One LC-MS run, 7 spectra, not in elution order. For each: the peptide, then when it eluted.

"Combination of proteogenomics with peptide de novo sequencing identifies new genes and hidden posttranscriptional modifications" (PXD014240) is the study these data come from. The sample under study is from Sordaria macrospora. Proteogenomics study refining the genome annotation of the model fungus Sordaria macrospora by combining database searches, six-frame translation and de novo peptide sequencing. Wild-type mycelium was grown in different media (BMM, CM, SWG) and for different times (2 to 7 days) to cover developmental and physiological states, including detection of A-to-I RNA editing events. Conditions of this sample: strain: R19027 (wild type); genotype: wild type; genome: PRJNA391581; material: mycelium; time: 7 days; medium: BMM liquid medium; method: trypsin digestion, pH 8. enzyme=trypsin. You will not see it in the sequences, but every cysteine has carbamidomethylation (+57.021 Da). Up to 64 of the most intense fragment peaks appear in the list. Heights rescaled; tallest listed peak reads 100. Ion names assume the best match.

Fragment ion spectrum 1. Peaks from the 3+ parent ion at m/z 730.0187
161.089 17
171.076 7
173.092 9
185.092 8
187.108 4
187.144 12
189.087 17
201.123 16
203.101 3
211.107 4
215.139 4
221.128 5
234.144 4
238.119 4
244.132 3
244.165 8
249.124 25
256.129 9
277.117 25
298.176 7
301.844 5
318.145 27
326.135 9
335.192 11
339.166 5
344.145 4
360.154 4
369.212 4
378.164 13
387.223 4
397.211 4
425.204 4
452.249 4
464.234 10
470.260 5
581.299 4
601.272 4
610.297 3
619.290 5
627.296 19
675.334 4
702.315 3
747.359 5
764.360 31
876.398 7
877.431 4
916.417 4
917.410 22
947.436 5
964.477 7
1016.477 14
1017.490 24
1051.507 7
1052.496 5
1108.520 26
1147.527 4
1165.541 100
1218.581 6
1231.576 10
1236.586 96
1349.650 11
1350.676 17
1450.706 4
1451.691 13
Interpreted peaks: 234.144: y2+ +SK, 335.192: y3+ +T, 464.234: y4+ +E, 627.296: y5+ +Y, 764.360: y6+ +H, 877.431: y7+ +L, 964.477: y8+ +S, 1051.507: y9+ +S, 1108.520: y10+ +G, 1165.541: y11+ +G, 1236.586: y12+ +A, 1349.650: y13+ +L, 675.334: y13++, 1450.706: y14+ +T, 189.087: b2+ +ST, 947.436: y8-NH3+, 1147.527: y11-H2O+, 1218.581: y12-H2O+, 171.076: b2-H2O+, 318.145: b3-H2O+, 173.092: int TA, 185.092: int TT-H2O, 187.144: int TL-CO, 201.123: int SL, 203.101: int TT, 215.139: int TL, 221.128: int TF-CO, 249.124: int TF, 277.117: int FE, 360.154: int TFE-H2O, 378.164: int TFE, 387.223: int ATTL
Likeliest peptide: STFETATTLAGGSSLHYETSK - 99%
RT: 44.1 min

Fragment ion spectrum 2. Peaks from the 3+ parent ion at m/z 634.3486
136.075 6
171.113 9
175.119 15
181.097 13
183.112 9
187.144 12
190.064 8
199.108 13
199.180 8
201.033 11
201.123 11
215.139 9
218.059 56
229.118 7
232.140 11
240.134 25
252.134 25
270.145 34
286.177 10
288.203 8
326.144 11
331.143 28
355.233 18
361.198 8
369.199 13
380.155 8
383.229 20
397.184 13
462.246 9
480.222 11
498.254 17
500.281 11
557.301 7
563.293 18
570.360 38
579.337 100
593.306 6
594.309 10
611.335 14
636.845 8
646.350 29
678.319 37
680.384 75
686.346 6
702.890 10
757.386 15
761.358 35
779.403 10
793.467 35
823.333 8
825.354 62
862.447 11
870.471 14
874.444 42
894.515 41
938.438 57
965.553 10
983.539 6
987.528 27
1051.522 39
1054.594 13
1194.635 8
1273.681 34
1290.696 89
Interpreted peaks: 175.119: y1+ +R, 232.140: y2+ +G, 369.199: y3+ +H, 579.337: y5+ +PL, 680.384: y6+ +T, 793.467: y7+ +I, 894.515: y8+ +T, 965.553: y9+ +A, 1290.696: y13+, 229.118: b2+ +LD, 498.254: b5+ +PTA, 611.335: b6+ +L, 636.845: y13-H2O++, 201.123: a2+, 252.134: int PTA-H2O, 270.145: int PTA, 326.144: int PGGN, 383.229: int PTAL, 397.184: int PGGNA
Likeliest peptide: LDPTALPGGNATITPLHGR - 99%
Probable second peptide in the scan: TIAIIAEGVPER/2 at m/z 634.86, with 215.139: b2+, 286.177: b3+, 500.281: y4+, 557.301: y5+, 686.346: y6+, 757.386: y7+, 870.471: y8+, 1054.594: y10+
RT: 52.1 min

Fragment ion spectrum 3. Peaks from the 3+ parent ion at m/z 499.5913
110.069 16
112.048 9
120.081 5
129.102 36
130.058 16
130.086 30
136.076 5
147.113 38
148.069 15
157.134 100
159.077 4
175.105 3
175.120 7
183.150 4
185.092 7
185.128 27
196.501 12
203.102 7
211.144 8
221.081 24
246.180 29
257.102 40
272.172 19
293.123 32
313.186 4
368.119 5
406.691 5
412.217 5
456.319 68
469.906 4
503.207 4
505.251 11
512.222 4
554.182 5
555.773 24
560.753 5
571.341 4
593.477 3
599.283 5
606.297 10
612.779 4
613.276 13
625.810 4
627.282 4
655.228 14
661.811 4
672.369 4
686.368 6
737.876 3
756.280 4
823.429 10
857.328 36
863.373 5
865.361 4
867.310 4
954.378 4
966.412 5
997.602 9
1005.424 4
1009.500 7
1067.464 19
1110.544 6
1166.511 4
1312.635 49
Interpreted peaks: 147.113: y1+ +K, 246.180: y2+ +V, 456.319: y4+ +PI, 571.341: y5+ +D, 686.368: y6+ +D, 823.429: y7+ +H, 412.217: y7++, 1009.500: y9+ +GE, 505.251: y9++, 1110.544: y10+ +T, 555.773: y10++, 606.297: y11++ +T, 1312.635: y12+ +T, 185.128: b2+ +AL, 129.102: y1-H2O+, 130.086: y1-NH3+, 512.222: b10-H2O++, 560.753: b11-H2O++, 157.134: a2+, 159.077: int TG, 183.150: int PI-CO, 185.092: int TT-H2O, 203.102: int TT, 211.144: int PI, 368.119: int HDD, 110.069: immonium H
Likeliest peptide: ALTTTGEHDDPIVK - 99%
RT: 21.0 min

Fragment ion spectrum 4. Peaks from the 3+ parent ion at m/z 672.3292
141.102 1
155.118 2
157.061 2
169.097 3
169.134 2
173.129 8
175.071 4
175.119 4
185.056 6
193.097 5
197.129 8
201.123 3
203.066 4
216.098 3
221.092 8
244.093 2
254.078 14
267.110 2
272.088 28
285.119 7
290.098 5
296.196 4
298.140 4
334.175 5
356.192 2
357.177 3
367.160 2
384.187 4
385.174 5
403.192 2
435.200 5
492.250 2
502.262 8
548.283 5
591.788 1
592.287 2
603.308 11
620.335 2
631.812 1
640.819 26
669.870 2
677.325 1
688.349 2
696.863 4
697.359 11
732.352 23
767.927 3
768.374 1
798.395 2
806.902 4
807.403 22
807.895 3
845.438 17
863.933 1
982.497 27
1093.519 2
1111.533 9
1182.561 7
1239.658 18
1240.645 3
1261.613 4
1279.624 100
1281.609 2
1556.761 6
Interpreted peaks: 175.119: y1+ +R, 502.262: y4+ +PTE, 603.308: y5+ +T, 732.352: y6+ +E, 845.438: y7+ +I, 982.497: y8+ +H, 1111.533: y9+ +E, 1182.561: y10+ +A, 591.788: y10++, 1279.624: y11+ +P, 696.863: y12++ +L, 806.902: y14++ +GY, 203.066: b2+ +DS, 290.098: b3+ +S, 1093.519: y9-H2O+, 1261.613: y11-H2O+, 631.812: y11-NH3++, 688.349: y12-NH3++, 798.395: y14-NH3++, 185.056: b2-H2O+, 272.088: b3-H2O+, 385.174: b4-H2O+, 175.071: a2+, 141.102: int PA-CO, 169.097: int PA, 173.129: int SI-CO, 193.097: int GY-CO, 201.123: int SI, 221.092: int GY, 267.110: int EH, 298.140: int PAE, 334.175: int IGY, 435.200: int PAEH, 548.283: int PAEHI, 677.325: int PAEHIE
Likeliest peptide: DSSIGYLPAEHIETPTER - 99%
RT: 51.4 min

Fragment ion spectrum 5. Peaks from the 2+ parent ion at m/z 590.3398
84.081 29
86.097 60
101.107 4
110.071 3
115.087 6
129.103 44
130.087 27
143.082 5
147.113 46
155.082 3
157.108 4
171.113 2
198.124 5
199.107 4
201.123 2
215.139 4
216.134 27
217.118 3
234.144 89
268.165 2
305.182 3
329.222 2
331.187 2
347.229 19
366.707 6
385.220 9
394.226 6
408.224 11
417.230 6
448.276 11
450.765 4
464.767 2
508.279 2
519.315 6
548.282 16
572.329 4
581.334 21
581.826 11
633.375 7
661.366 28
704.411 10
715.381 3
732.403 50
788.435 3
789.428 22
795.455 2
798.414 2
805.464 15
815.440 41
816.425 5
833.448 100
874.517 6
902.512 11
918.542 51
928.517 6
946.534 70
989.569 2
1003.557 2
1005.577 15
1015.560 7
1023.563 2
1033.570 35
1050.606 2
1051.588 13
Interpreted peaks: 147.113: y1+ +K, 234.144: y2+ +S, 347.229: y3+ +L, 448.276: y4+ +T, 519.315: y5+ +A, 795.455: y7+ +YL, 1023.563: y9+ +VE, 385.220: b3+ +RVE, 548.282: b4+ +Y, 661.366: b5+ +L, 331.187: b5++, 732.403: b6+ +A, 366.707: b6++, 833.448: b7+ +T, 417.230: b7++, 946.534: b8+ +L, 1033.570: b9+ +S, 129.103: y1-H2O+, 130.087: y1-NH3+, 216.134: y2-H2O+, 217.118: y2-NH3+, 329.222: y3-H2O+, 715.381: b6-NH3+, 815.440: b7-H2O+, 816.425: b7-NH3+, 408.224: b7-H2O++, 928.517: b8-H2O+, 464.767: b8-H2O++, 1015.560: b9-H2O+, 508.279: b9-H2O++, 633.375: a5+, 704.411: a6+, 918.542: a8+, 1005.577: a9+, 581.334: parent-H2O++, 581.826: parent-NH3++, 201.123: int LS, 215.139: int TL, 84.081: immonium K-NH3, 86.097: immonium L/I, 101.107: immonium K
Likeliest peptide: RVEYLATLSK - 99%
RT: 27.4 min

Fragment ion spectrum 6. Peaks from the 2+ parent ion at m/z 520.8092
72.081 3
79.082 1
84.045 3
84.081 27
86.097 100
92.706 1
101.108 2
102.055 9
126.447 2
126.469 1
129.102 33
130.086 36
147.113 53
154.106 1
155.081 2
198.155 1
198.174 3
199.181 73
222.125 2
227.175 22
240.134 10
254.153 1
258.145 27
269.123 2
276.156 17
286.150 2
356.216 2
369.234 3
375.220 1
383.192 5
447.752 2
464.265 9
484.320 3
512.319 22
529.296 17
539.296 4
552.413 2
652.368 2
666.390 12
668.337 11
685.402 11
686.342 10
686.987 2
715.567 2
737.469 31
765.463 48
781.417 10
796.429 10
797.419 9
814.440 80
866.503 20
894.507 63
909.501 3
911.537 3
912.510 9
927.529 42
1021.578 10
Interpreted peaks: 147.113: y1+ +K, 276.156: y2+ +E, 375.220: y3+ +V, 529.296: y5+ +PG, 685.402: y6+ +R, 814.440: y7+ +E, 927.529: y8+ +L, 464.265: y8++, 227.175: b2+ +LL, 356.216: b3+ +E, 512.319: b4+ +R, 666.390: b6+ +PG, 765.463: b7+ +V, 894.507: b8+ +E, 447.752: b8++, 129.102: y1-H2O+, 130.086: y1-NH3+, 258.145: y2-H2O+, 796.429: y7-H2O+, 797.419: y7-NH3+, 909.501: y8-H2O+, 199.181: a2+, 484.320: a4+, 737.469: a7+, 866.503: a8+, 155.081: int PG, 286.150: int ER, 383.192: int PGVE, 72.081: immonium V, 84.045: immonium E-H2O, 84.081: immonium K-NH3, 86.097: immonium L/I, 101.108: immonium K, 102.055: immonium E
Likeliest peptide: LLERPGVEK - 99%
RT: 10.8 min

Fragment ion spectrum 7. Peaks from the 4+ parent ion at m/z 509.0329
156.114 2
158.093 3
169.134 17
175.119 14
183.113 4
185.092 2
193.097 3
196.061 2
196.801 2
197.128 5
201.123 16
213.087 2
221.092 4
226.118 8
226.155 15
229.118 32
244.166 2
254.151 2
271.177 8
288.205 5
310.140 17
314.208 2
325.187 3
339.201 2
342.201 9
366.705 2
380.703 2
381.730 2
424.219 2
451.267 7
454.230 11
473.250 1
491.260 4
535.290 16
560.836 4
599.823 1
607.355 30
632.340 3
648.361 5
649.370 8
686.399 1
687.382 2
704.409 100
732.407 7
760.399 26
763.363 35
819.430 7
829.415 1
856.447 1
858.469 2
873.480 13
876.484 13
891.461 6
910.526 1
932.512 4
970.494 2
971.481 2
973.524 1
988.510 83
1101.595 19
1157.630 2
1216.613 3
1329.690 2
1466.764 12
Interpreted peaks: 175.119: y1+ +R, 288.205: y2+ +L, 451.267: y3+ +Y, 607.355: y5+ +VG, 704.409: y6+ +P, 819.430: y7+ +D, 932.512: y8+ +L, 1157.630: y10+ +PQ, 1466.764: y13+ +PPD, 229.118: b2+ +ID, 342.201: b3+ +I, 876.484: b8+, 973.524: b9+ +P, 1101.595: b10+ +Q, 1329.690: b12+ +LD, 158.093: y1-NH3+, 271.177: y2-NH3+, 491.260: y4-NH3+, 687.382: y6-NH3+, 858.469: b8-H2O+, 201.123: a2+, 314.208: a3+, 169.134: int PV-CO, 185.092: int PD-CO, 193.097: int GY-CO, 197.128: int PV, 213.087: int PD, 221.092: int GY, 226.118: int PQ, 226.155: int PK, 254.151: int PVG, 310.140: int PPD, 339.201: int PQL, 454.230: int DPQL, 535.290: int PKPPD, 632.340: int PKPPDP
Likeliest peptide: IDIPKPPDPQLDPVGYLR - 99%
RT: 73.4 min